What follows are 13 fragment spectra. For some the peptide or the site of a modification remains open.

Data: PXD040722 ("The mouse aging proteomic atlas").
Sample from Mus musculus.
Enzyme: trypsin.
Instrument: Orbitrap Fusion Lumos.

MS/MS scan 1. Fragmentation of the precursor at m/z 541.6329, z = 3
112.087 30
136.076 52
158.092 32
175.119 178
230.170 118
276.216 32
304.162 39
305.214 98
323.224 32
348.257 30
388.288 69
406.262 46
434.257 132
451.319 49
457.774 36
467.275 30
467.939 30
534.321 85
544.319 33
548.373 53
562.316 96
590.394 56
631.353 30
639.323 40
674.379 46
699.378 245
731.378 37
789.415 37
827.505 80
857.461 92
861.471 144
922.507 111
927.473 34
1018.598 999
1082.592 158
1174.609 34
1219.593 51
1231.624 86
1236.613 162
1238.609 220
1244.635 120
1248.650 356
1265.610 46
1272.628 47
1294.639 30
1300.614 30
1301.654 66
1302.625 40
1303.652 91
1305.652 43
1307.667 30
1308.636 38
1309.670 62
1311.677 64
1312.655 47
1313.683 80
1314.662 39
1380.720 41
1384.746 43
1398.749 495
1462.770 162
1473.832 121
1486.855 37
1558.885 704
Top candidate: (tmtpro)-EQM(ox)SGYK(tmtpro)R
How sure: medium, 80%
Matched peaks:
112.087 30 imm R-17
136.076 52 imm Y
158.092 32 y1-17
175.119 178 y1
230.170 118 unassigned
276.216 32 unassigned
304.162 39 unassigned
305.214 98 intact tag
323.224 32 unassigned
348.257 30 unassigned
388.288 69 unassigned
406.262 46 a1
434.257 132 b1
451.319 49 unassigned
457.774 36 y5^2
467.275 30 unassigned
467.939 30 unassigned
534.321 85 a2
544.319 33 unassigned
548.373 53 unassigned
562.316 96 b2
590.394 56 y2-17
631.353 30 unassigned
639.323 40 unassigned
674.379 46 unassigned
699.378 245 unassigned
731.378 37 unassigned
789.415 37 unassigned
827.505 80 y4
857.461 92 unassigned
861.471 144 unassigned
922.507 111 unassigned
927.473 34 unassigned
1018.598 999 unassigned
1082.592 158 unassigned
1174.609 34 unassigned
1219.593 51 unassigned
1231.624 86 unassigned
1236.613 162 unassigned
1238.609 220 unassigned
1244.635 120 unassigned
1248.650 356 unassigned
1265.610 46 unassigned
1272.628 47 unassigned
1294.639 30 unassigned
1300.614 30 unassigned
1301.654 66 unassigned
1302.625 40 unassigned
1303.652 91 unassigned
1305.652 43 unassigned
1307.667 30 unassigned
1308.636 38 unassigned
1309.670 62 unassigned
1311.677 64 unassigned
1312.655 47 unassigned
1313.683 80 unassigned
1314.662 39 unassigned
1380.720 41 unassigned
1384.746 43 unassigned
1398.749 495 unassigned
1462.770 162 unassigned
1473.832 121 unassigned
1486.855 37 unassigned
1558.885 704 unassigned

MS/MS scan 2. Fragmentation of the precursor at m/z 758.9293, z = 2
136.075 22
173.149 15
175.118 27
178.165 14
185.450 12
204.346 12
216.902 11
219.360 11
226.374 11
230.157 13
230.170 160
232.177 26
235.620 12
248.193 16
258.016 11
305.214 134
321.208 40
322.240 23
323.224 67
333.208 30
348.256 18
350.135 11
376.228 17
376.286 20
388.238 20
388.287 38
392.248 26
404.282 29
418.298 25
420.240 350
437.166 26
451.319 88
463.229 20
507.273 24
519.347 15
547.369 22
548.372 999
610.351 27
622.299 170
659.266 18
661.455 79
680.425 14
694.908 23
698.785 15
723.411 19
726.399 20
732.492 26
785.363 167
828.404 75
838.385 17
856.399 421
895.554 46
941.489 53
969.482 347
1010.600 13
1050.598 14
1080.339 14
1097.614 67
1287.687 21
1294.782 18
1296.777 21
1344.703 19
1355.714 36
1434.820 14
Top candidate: unknown

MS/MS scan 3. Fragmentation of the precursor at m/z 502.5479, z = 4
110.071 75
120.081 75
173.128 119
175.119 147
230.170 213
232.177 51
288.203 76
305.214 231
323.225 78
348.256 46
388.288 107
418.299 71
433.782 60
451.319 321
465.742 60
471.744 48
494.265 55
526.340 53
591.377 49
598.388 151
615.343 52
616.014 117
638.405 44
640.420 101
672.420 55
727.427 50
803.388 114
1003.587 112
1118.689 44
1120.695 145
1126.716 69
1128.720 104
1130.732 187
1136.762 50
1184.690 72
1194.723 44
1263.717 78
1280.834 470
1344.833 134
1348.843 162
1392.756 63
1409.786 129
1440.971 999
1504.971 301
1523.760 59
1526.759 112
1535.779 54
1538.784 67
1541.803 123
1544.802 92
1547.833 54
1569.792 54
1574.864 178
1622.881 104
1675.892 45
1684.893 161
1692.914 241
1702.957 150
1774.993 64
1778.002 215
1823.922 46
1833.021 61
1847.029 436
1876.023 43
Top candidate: (tmtpro)-K(tmtpro)EREEEFK(tmtpro)
How sure: medium, 70%
Matched peaks:
110.071 75 unassigned
120.081 75 imm F
173.128 119 unassigned
175.119 147 unassigned
230.170 213 unassigned
232.177 51 unassigned
288.203 76 unassigned
305.214 231 intact tag
323.225 78 unassigned
348.256 46 unassigned
388.288 107 unassigned
418.299 71 unassigned
433.782 60 b2^2
451.319 321 y1
465.742 60 unassigned
471.744 48 unassigned
494.265 55 unassigned
526.340 53 unassigned
591.377 49 unassigned
598.388 151 y2
615.343 52 unassigned
616.014 117 unassigned
638.405 44 unassigned
640.420 101 unassigned
672.420 55 unassigned
727.427 50 y3
803.388 114 unassigned
1003.587 112 unassigned
1118.689 44 unassigned
1120.695 145 unassigned
1126.716 69 unassigned
1128.720 104 unassigned
1130.732 187 unassigned
1136.762 50 unassigned
1184.690 72 unassigned
1194.723 44 unassigned
1263.717 78 b5-17
1280.834 470 unassigned
1344.833 134 unassigned
1348.843 162 unassigned
1392.756 63 b6-17
1409.786 129 b6
1440.971 999 unassigned
1504.971 301 unassigned
1523.760 59 unassigned
1526.759 112 unassigned
1535.779 54 unassigned
1538.784 67 unassigned
1541.803 123 unassigned
1544.802 92 unassigned
1547.833 54 unassigned
1569.792 54 unassigned
1574.864 178 unassigned
1622.881 104 unassigned
1675.892 45 unassigned
1684.893 161 unassigned
1692.914 241 unassigned
1702.957 150 unassigned
1774.993 64 unassigned
1778.002 215 unassigned
1823.922 46 unassigned
1833.021 61 unassigned
1847.029 436 unassigned
1876.023 43 unassigned

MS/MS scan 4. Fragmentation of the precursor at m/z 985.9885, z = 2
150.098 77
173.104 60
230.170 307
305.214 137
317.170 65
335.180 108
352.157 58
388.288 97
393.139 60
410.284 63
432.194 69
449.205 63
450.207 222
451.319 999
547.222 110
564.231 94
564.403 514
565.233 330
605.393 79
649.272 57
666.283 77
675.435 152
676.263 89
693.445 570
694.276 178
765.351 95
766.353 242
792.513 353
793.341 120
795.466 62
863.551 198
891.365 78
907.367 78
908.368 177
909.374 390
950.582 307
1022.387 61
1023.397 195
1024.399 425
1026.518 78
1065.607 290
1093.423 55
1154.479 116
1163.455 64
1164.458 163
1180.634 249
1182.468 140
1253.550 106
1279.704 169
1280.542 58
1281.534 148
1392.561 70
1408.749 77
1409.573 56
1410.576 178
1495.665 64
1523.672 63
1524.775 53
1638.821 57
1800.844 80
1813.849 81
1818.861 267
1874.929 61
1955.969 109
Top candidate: unknown

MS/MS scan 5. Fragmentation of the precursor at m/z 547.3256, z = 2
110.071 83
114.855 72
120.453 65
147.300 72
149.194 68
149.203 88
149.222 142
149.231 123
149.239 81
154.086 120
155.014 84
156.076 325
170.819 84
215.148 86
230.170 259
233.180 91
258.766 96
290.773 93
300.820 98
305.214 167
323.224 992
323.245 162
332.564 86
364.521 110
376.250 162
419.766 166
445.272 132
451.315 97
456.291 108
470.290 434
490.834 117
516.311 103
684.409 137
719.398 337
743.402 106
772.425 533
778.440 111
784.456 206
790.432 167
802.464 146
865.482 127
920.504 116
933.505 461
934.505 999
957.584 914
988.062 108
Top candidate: no confident match

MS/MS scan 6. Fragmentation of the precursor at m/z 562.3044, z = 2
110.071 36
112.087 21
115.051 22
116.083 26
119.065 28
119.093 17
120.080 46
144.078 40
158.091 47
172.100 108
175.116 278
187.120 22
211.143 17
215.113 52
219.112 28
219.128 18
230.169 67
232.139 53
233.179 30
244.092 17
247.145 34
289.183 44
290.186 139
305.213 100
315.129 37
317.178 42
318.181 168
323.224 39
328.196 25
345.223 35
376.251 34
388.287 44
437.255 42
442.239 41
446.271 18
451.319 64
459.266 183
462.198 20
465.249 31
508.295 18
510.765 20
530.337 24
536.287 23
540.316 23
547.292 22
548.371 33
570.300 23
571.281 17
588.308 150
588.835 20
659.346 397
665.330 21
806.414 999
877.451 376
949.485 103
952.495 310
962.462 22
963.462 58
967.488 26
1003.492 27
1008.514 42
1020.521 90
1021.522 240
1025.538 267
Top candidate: unidentified

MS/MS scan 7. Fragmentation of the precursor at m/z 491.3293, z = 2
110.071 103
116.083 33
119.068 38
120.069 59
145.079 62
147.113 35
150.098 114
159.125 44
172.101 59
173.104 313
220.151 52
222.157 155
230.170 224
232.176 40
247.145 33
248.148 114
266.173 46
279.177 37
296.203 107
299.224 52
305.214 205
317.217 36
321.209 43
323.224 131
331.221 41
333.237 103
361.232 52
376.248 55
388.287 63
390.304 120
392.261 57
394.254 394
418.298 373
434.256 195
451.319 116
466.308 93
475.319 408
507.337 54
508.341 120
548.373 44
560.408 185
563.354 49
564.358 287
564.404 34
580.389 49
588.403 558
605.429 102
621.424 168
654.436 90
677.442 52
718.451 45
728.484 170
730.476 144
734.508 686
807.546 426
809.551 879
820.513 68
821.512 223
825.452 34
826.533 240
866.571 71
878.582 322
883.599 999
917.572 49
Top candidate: none found

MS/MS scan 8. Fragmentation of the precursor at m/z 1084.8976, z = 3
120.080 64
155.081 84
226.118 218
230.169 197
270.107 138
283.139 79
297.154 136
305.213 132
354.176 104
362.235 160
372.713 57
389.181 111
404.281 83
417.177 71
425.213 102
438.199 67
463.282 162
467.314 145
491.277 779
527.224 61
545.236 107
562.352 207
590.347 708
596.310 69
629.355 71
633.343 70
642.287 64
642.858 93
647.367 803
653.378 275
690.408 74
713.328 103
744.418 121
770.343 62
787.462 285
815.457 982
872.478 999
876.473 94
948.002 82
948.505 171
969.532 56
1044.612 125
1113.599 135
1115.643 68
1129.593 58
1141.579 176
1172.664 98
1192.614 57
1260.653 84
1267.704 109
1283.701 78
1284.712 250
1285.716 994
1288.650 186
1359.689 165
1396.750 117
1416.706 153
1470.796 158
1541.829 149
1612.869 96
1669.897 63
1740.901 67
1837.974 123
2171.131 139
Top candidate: no reliable match

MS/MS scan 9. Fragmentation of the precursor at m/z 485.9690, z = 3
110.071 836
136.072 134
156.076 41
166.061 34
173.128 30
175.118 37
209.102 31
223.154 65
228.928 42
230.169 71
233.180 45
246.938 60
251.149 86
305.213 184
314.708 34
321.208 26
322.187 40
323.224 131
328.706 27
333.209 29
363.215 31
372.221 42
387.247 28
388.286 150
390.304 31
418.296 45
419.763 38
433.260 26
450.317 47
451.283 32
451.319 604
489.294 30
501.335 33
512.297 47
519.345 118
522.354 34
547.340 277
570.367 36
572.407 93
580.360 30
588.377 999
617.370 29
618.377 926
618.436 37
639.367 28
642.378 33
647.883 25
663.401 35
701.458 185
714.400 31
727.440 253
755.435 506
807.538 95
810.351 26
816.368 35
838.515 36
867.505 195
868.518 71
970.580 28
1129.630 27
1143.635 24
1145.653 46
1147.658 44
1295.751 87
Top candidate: (tmtpro)-ELAHIHK(tmtpro)
How sure: medium, 75%
Matched peaks:
110.071 836 imm H
136.072 134 unassigned
156.076 41 unassigned
166.061 34 unassigned
173.128 30 unassigned
175.118 37 unassigned
209.102 31 int AH
223.154 65 int HI-28
228.928 42 unassigned
230.169 71 unassigned
233.180 45 unassigned
246.938 60 unassigned
251.149 86 int HI
305.213 184 intact tag
314.708 34 unassigned
321.208 26 unassigned
322.187 40 int LAH
323.224 131 unassigned
328.706 27 unassigned
333.209 29 unassigned
363.215 31 unassigned
372.221 42 unassigned
387.247 28 unassigned
388.286 150 unassigned
390.304 31 unassigned
418.296 45 unassigned
419.763 38 y4^2
433.260 26 unassigned
450.317 47 unassigned
451.283 32 unassigned
451.319 604 y1
489.294 30 unassigned
501.335 33 unassigned
512.297 47 unassigned
519.345 118 a2
522.354 34 unassigned
547.340 277 b2
570.367 36 y2-18
572.407 93 unassigned
580.360 30 unassigned
588.377 999 y2
617.370 29 unassigned
618.377 926 b3
618.436 37 unassigned
639.367 28 unassigned
642.378 33 unassigned
647.883 25 unassigned
663.401 35 unassigned
701.458 185 y3
714.400 31 unassigned
727.440 253 a4
755.435 506 b4
807.538 95 unassigned
810.351 26 unassigned
816.368 35 unassigned
838.515 36 y4
867.505 195 unassigned
868.518 71 b5
970.580 28 unassigned
1129.630 27 unassigned
1143.635 24 unassigned
1145.653 46 unassigned
1147.658 44 unassigned
1295.751 87 unassigned

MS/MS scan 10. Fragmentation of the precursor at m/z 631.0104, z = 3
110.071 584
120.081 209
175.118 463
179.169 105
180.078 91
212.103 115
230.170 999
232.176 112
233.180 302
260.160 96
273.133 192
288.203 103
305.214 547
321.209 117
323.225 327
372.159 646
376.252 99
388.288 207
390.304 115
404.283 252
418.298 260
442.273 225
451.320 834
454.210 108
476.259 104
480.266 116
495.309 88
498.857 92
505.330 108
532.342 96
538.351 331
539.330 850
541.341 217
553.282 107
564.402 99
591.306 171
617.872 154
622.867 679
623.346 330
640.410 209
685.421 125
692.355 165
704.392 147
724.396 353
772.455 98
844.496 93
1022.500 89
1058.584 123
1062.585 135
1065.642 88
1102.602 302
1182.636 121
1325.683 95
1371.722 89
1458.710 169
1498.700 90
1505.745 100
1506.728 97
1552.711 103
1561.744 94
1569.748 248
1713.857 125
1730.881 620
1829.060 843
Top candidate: [+304.2071]-C[+45.9877]VRPAGNASFSK[+304.2071]
How sure: fairly high, 90%
Matched peaks:
110.071 584 unassigned
120.081 209 imm F
175.118 463 unassigned
179.169 105 unassigned
180.078 91 unassigned
212.103 115 unassigned
230.170 999 unassigned
232.176 112 unassigned
233.180 302 unassigned
260.160 96 unassigned
273.133 192 unassigned
288.203 103 unassigned
305.214 547 intact tag
321.209 117 unassigned
323.225 327 unassigned
372.159 646 unassigned
376.252 99 unassigned
388.288 207 unassigned
390.304 115 unassigned
404.283 252 unassigned
418.298 260 unassigned
442.273 225 unassigned
451.320 834 y1
454.210 108 b1
476.259 104 unassigned
480.266 116 unassigned
495.309 88 unassigned
498.857 92 unassigned
505.330 108 unassigned
532.342 96 unassigned
538.351 331 y2
539.330 850 unassigned
541.341 217 unassigned
553.282 107 b2
564.402 99 unassigned
591.306 171 unassigned
617.872 154 unassigned
622.867 679 unassigned
623.346 330 unassigned
640.410 209 unassigned
685.421 125 y3
692.355 165 b3-17
704.392 147 unassigned
724.396 353 unassigned
772.455 98 y4
844.496 93 unassigned
1022.500 89 unassigned
1058.584 123 unassigned
1062.585 135 unassigned
1065.642 88 unassigned
1102.602 302 unassigned
1182.636 121 y9
1325.683 95 unassigned
1371.722 89 unassigned
1458.710 169 unassigned
1498.700 90 unassigned
1505.745 100 unassigned
1506.728 97 unassigned
1552.711 103 unassigned
1561.744 94 unassigned
1569.748 248 unassigned
1713.857 125 unassigned
1730.881 620 unassigned
1829.060 843 unassigned

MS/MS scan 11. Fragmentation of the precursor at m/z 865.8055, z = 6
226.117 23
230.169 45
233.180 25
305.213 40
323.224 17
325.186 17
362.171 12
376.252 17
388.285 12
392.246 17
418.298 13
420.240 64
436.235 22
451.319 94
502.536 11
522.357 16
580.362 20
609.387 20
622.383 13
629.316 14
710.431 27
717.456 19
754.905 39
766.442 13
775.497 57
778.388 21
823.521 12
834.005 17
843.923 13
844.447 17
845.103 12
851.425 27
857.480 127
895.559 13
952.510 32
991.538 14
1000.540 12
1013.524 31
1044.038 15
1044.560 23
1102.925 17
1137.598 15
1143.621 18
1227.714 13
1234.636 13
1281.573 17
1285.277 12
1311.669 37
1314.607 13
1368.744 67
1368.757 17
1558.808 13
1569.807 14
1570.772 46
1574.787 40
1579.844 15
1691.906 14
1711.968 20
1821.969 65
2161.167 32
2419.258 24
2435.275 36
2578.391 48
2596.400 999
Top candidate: no reliable match

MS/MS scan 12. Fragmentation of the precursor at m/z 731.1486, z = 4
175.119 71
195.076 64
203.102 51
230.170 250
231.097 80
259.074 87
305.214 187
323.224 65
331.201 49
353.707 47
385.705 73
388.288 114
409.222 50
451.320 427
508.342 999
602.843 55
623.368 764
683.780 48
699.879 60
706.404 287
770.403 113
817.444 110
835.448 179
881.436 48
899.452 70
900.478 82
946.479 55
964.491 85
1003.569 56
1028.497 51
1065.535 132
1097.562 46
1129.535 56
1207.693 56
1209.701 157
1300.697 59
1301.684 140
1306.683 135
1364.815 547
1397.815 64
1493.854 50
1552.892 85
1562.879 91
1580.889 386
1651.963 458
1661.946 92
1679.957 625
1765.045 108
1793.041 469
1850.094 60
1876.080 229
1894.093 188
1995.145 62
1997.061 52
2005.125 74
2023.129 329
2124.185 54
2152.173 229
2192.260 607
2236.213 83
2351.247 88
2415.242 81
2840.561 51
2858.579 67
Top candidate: no peptide assigned

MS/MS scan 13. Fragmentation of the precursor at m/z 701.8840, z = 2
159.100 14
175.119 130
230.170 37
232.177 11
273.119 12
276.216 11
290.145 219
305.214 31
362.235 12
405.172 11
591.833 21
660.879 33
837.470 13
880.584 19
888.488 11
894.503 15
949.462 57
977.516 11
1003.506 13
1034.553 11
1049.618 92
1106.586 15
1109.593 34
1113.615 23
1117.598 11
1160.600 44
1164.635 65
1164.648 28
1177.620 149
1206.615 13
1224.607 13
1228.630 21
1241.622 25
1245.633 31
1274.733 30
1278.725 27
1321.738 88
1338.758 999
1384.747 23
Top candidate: (tmtpro)-GGM(ox)K(tmtpro)DDR
How sure: fairly high, 90%
Matched peaks:
159.100 14 unassigned
175.119 130 y1
230.170 37 unassigned
232.177 11 unassigned
273.119 12 y2-17
276.216 11 unassigned
290.145 219 y2
305.214 31 intact tag
362.235 12 b1
405.172 11 y3
591.833 21 unassigned
660.879 33 unassigned
837.470 13 y4
880.584 19 unassigned
888.488 11 unassigned
894.503 15 unassigned
949.462 57 unassigned
977.516 11 unassigned
1003.506 13 unassigned
1034.553 11 unassigned
1049.618 92 b5-64
1106.586 15 unassigned
1109.593 34 unassigned
1113.615 23 b5
1117.598 11 unassigned
1160.600 44 unassigned
1164.635 65 unassigned
1164.648 28 b6-64
1177.620 149 unassigned
1206.615 13 unassigned
1224.607 13 unassigned
1228.630 21 unassigned
1241.622 25 unassigned
1245.633 31 unassigned
1274.733 30 unassigned
1278.725 27 unassigned
1321.738 88 unassigned
1338.758 999 unassigned
1384.747 23 unassigned